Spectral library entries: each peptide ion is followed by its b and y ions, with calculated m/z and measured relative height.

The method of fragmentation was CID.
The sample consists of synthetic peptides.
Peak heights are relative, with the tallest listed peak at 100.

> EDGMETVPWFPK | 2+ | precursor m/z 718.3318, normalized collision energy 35
244.166:6.00 "y2"
302.098:2.00 "b3"
391.234:6.00 "y3"
433.139:3.00 "b4"
562.181:5.00 "b5"
596.297:2.00 "y10(2+)"
653.810:2.00 "y11(2+)"
663.229:3.00 "b6"
674.366:100.00 "y5"
762.297:20.00 "b7"
773.434:12.00 "y6"
874.482:18.99 "y7"
1003.525:14.00 "y8"
1045.430:2.00 "b9"
1191.587:3.00 "y10"
1192.498:9.00 "b10"

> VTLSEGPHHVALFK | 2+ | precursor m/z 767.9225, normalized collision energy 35
294.181:17.94 "y2"
314.207:2.56 "b3"
401.239:2.56 "b4"
407.265:11.54 "y3"
411.211:3.85 "b8(2+)"
426.248:5.13 "y7(2+)"
474.774:5.13 "y8(2+)"
478.302:23.07 "y4"
479.741:2.56 "b9(2+)"
503.285:11.54 "y9(2+)"
529.275:10.25 "b10(2+)"
530.282:7.69 "b5"
564.793:21.79 "b11(2+)"
567.806:10.25 "y10(2+)"
577.371:25.63 "y5"
587.304:8.97 "b6"
611.322:51.27 "y11(2+)"
621.336:39.75 "b12(2+)"
667.864:91.02 "y12(2+)"
684.356:7.69 "b7"
694.870:37.18 "b13(2+)"
714.430:57.71 "y6"
718.388:34.62 "y13(2+)"
821.415:16.66 "b8"
851.489:11.54 "y7"
948.541:50.00 "y8"
958.474:24.35 "b9"
1005.563:100.00 "y9"
1057.542:35.89 "b10"
1128.580:35.89 "b11"
1134.605:19.23 "y10"
1221.637:34.62 "y11"
1241.664:46.14 "b12"
1334.722:8.97 "y12"
1388.732:25.63 "b13"

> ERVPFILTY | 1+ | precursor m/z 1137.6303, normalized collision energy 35
385.219:5.00 "b3"
629.341:5.00 "b5"
742.425:5.00 "b6"
753.418:9.00 "y6"
852.487:4.00 "y7"
855.509:9.00 "b7"
956.556:33.01 "b8"
1008.588:100.00 "y8"

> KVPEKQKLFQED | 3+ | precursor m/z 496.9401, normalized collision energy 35
228.171:4.00 "b2"
263.087:2.00 "y2"
355.713:1.00 "b6(2+)"
391.146:2.00 "y3"
419.761:3.00 "b7(2+)"
454.266:5.00 "b4"
476.303:5.00 "b8(2+)"
518.277:2.00 "y8(2+)"
538.214:3.00 "y4"
549.837:4.00 "b9(2+)"
582.361:3.00 "b5"
613.866:18.01 "b10(2+)"
631.325:100.00 "y10(2+)"
651.298:3.00 "y5"
678.388:23.00 "b11(2+)"
680.859:27.00 "y11(2+)"
779.393:2.00 "y6"
838.515:2.00 "b7"
907.452:1.00 "y7"

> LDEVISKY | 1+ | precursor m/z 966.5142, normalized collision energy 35
310.176:9.00 "y2"
358.161:23.00 "b3"
397.208:41.99 "y3"
457.229:100.00 "b4"
510.292:34.01 "y4"
570.313:66.99 "b5"
609.361:20.00 "y5"
657.345:34.01 "b6"
738.403:93.02 "y6"
785.440:75.98 "b7"
853.430:3.00 "y7"

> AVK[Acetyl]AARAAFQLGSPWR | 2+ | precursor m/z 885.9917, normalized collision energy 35
341.218:28.00 "b3"
361.198:4.00 "y2"
391.238:3.00 "b8(2+)"
412.255:10.00 "b4"
458.251:27.00 "y3"
464.772:5.00 "b9(2+)"
483.293:9.00 "b5"
528.801:9.00 "b10(2+)"
531.280:3.00 "y9(2+)"
545.283:14.00 "y4"
566.799:6.00 "y10(2+)"
585.343:11.00 "b11(2+)"
602.305:36.01 "y5"
613.854:4.00 "b12(2+)"
639.394:46.00 "b6"
644.849:6.00 "y11(2+)"
657.370:5.00 "b13(2+)"
680.368:17.00 "y12(2+)"
705.896:1.00 "b14(2+)"
710.431:16.00 "b7"
715.389:40.99 "y6"
715.886:15.00 "y13(2+)"
781.468:24.00 "b8"
798.936:10.00 "b15(2+)"
800.939:21.00 "y14(2+)"
843.447:36.01 "y7"
850.473:11.00 "y15(2+)"
928.536:16.00 "b9"
990.516:52.00 "y8"
1056.595:42.99 "b10"
1061.553:56.01 "y9"
1132.590:100.00 "y10"
1169.679:56.01 "b11"
1226.700:37.01 "b12"
1288.691:5.00 "y11"
1313.732:95.02 "b13"
1359.728:2.00 "y12"
1410.785:2.00 "b14"
1430.765:7.00 "y13"
1596.865:26.00 "b15"

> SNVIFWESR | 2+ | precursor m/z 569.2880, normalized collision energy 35
202.082:25.00 "b2"
262.151:9.00 "y2"
301.151:49.00 "b3"
391.194:16.00 "y3"
414.235:32.01 "b4"
468.751:3.00 "y7(2+)"
525.772:2.00 "y8(2+)"
561.303:24.00 "b5"
577.273:36.01 "y4"
724.341:100.00 "y5"
747.382:10.00 "b6"
837.425:77.98 "y6"
876.425:8.00 "b7"
936.494:20.00 "y7"
963.457:3.00 "b8"

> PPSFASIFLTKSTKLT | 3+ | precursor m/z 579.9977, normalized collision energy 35
195.113:2.00 "b2"
233.150:7.00 "y2"
282.145:1.00 "b3"
339.213:3.00 "y6(2+)"
361.245:2.00 "y3"
389.737:5.00 "y7(2+)"
429.213:3.00 "b4"
446.279:7.00 "y8(2+)"
462.292:3.00 "y4"
500.250:5.00 "b5"
519.813:11.00 "y9(2+)"
549.324:27.00 "y5"
587.282:6.00 "b6"
595.334:2.00 "b11(2+)"
638.850:3.00 "b12(2+)"
655.390:7.00 "y12(2+)"
677.419:10.00 "y6"
689.374:7.00 "b13(2+)"
700.366:23.00 "b7"
728.924:5.00 "y13(2+)"
753.422:100.00 "b14(2+)"
772.440:20.00 "y14(2+)"
778.467:14.00 "y7"
809.964:96.00 "b15(2+)"
820.967:41.99 "y15(2+)"
847.435:21.00 "b8"
891.551:6.00 "y8"
960.519:8.00 "b9"
1038.619:3.00 "y9"
1061.567:4.00 "b10"

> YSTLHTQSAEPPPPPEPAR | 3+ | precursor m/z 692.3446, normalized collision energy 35
333.682:4.00 "y6(2+)"
343.209:1.00 "y3"
382.208:20.00 "y7(2+)"
430.735:17.00 "y8(2+)"
479.261:100.00 "y9(2+)"
543.783:3.00 "y10(2+)"
559.759:8.00 "b10(2+)"
569.304:3.00 "y5"
608.286:13.00 "b11(2+)"
656.812:8.00 "b12(2+)"
666.357:5.00 "y6"
705.338:1.00 "b13(2+)"
763.410:11.00 "y7"
831.400:1.00 "b7"
860.462:10.00 "y8"
862.442:1.00 "y16(2+)"
957.515:8.00 "y9"
989.469:3.00 "b9"
1118.511:58.01 "b10"
1215.564:2.00 "b11"

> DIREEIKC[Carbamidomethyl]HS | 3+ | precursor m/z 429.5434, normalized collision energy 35
257.635:2.20 "b4(2+)"
266.121:2.20 "y4(2+)"
322.156:1.10 "b5(2+)"
322.663:64.81 "y5(2+)"
378.698:8.79 "b6(2+)"
385.219:100.00 "b3"
387.184:3.30 "y6(2+)"
403.139:10.98 "y3"
514.262:7.69 "b4"
529.756:6.59 "y8(2+)"
531.234:12.08 "y4"
591.290:34.07 "b9(2+)"
643.305:42.84 "b5"
644.318:13.18 "y5"
756.389:4.40 "b6"

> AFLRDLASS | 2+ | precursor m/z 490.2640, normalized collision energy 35
193.082:21.53 "y2"
219.113:9.23 "b2"
244.653:18.46 "b4(2+)"
264.119:6.15 "y3"
302.166:4.61 "b5(2+)"
324.669:1.54 "y6(2+)"
332.197:4.61 "b3"
358.708:1.54 "b6(2+)"
377.203:4.61 "y4"
381.211:3.08 "y7(2+)"
394.227:4.61 "b7(2+)"
437.743:83.06 "b8(2+)"
454.745:6.15 "y8(2+)"
603.325:18.46 "b5"
648.331:15.38 "y6"
716.409:32.30 "b6"
761.415:24.61 "y7"
787.446:100.00 "b7"
874.478:20.00 "b8"

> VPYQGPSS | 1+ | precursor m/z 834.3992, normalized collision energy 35
290.135:15.00 "y3"
347.156:25.00 "y4"
360.192:11.00 "b3"
475.215:43.99 "y5"
488.250:91.02 "b4"
545.272:62.01 "b5"
638.278:38.99 "y6"
642.325:12.00 "b6"
729.357:38.99 "b7"
735.331:100.00 "y7"

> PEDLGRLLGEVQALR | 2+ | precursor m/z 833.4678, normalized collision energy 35
342.130:5.21 "b3"
359.240:1.04 "y3"
455.214:1.04 "b4"
487.299:2.08 "y4"
540.788:2.08 "b10(2+)"
577.854:2.08 "y10(2+)"
586.367:21.88 "y5"
590.322:1.04 "b11(2+)"
606.365:4.17 "y11(2+)"
654.351:5.21 "b12(2+)"
662.907:100.00 "y12(2+)"
668.336:7.29 "b6"
689.870:4.17 "b13(2+)"
715.410:2.08 "y6"
720.420:56.25 "y13(2+)"
746.412:2.08 "b14(2+)"
772.431:15.62 "y7"
781.420:4.17 "b7"
784.941:2.08 "y14(2+)"
885.515:10.42 "y8"
894.504:5.21 "b8"
951.526:2.08 "b9"
998.599:16.66 "y9"
1080.568:16.66 "b10"
1179.637:4.17 "b11"
1307.695:4.17 "b12"
1378.733:3.12 "b13"
1491.817:7.29 "b14"

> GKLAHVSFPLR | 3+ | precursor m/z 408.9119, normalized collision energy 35
175.119:3.00 "y1"
186.124:13.00 "b2"
193.132:3.00 "y3(2+)"
254.156:11.00 "b5(2+)"
266.666:3.00 "y4(2+)"
288.203:2.00 "y2"
299.208:3.00 "b3"
303.690:24.00 "b6(2+)"
347.206:13.00 "b7(2+)"
359.716:8.00 "y6(2+)"
370.245:3.00 "b4"
385.256:37.99 "y3"
420.740:13.00 "b8(2+)"
428.245:14.00 "y7(2+)"
463.764:16.00 "y8(2+)"
469.266:2.00 "b9(2+)"
507.304:38.99 "b5"
520.306:100.00 "y9(2+)"
525.808:2.00 "b10(2+)"
532.324:25.00 "y4"
606.372:2.00 "b6"
619.356:56.01 "y5"
693.404:1.00 "b7"
718.425:10.00 "y6"